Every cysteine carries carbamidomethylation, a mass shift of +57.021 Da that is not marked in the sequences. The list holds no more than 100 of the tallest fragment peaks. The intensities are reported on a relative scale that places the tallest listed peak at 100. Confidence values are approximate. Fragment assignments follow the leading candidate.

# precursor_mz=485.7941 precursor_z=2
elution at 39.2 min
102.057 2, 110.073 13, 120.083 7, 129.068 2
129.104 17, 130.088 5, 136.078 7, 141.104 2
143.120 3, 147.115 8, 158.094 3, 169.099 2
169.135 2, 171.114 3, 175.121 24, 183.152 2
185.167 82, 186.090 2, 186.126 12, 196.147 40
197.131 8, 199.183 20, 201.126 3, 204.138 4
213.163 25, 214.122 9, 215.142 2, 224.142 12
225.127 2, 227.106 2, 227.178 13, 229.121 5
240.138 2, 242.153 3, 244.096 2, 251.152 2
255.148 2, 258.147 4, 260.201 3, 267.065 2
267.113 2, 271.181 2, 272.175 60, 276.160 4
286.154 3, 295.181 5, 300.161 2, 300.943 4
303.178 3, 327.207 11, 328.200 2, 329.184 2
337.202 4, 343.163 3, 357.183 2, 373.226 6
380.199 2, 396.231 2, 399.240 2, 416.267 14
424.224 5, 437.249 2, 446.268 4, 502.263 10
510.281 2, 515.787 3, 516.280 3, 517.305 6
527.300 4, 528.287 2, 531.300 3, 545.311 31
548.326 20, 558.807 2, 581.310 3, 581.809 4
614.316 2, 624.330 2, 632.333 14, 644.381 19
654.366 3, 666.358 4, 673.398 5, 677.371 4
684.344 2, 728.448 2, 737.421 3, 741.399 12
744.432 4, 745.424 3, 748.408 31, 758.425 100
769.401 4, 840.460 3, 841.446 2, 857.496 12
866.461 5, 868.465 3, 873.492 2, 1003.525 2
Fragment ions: 175.121 -> y1, 303.178 -> y2, 416.267 -> y3, 545.311 -> y4, 644.381 -> y5, 758.425 -> y6, 857.496 -> y7, 213.163 -> b2, 327.207 -> b3, 158.094 -> y1-NH3, 286.154 -> y2-NH3, 399.240 -> y3-NH3, 527.300 -> y4-H2O, 528.287 -> y4-NH3, 741.399 -> y6-NH3, 185.167 -> a2, 186.126 -> internal-VN-CO, 201.126 -> internal-VE-CO, 214.122 -> internal-VN, 229.121 -> internal-VE, 242.153 -> internal-LQ, 343.163 -> internal-NVE, 102.057 -> imm(E)
Best hit: LVNVELQR
P(correct): 0.99
PTMs: none; Formula: C42H75N13O13; Bond coverage: 7 of 7; From protein: Rqc2 homolog RqcH (rqcH, A0AAW9JNA7); Protein positions: 297-304; Species: Carnobacterium maltaromaticum; Observed mass: 969.574 Da; Order taken from the database: none

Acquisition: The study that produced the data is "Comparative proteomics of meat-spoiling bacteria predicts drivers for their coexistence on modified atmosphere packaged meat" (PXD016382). The sample: material: bacterial cells; medium: meat simulation medium; time: exponential growth phase. Proteins were cut into peptides with trypsin. These are HCD spectra acquired on Q Exactive HF-X.